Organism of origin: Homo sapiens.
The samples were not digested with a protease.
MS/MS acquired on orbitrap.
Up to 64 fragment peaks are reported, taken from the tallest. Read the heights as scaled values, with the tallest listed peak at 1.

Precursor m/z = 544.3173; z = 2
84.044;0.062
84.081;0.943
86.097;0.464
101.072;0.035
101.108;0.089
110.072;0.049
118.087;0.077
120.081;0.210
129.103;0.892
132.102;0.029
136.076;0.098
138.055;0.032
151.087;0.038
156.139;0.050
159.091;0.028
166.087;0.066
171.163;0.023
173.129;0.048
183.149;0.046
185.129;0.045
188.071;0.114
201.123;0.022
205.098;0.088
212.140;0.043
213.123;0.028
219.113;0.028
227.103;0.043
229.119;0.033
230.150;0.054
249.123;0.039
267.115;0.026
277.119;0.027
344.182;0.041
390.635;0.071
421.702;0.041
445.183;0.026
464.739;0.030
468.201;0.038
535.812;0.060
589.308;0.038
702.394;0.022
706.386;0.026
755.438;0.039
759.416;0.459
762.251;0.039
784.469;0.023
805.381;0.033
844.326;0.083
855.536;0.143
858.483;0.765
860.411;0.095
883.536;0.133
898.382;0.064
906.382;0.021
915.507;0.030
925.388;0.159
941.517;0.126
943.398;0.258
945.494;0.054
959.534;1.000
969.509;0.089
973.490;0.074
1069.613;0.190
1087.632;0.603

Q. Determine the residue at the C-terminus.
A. It is tryptophan (W).

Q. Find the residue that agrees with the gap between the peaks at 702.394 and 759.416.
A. Here the gap is 57.022, a match for glycine (G) with its residue mass of 57.021.

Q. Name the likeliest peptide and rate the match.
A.
* KTVGLREVW - 99%

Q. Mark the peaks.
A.
84.044: imm E-H2O
84.081: imm K-NH3
86.097: imm L/I
101.108: a(1)
159.091: imm W
205.098: y(1)
212.140: b(2)-H2O
213.123: b(2)-NH3
230.150: b(2)
589.308: y(4)
702.394: y(5)
759.416: y(6)
784.469: b(7)
855.536: a(8)
858.483: y(7)
883.536: b(8)
941.517: y(8)-H2O
959.534: y(8)
1087.632: p

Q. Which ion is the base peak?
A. m/z 959.534 is identified as y(8), representing the last 8 residues (TVGLREVW), charge 1+.

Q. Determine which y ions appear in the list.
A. y1, y4, y5, y6, y7 and y8.

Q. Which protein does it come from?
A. Radixin (RDX, P35241), residues 35 to 43.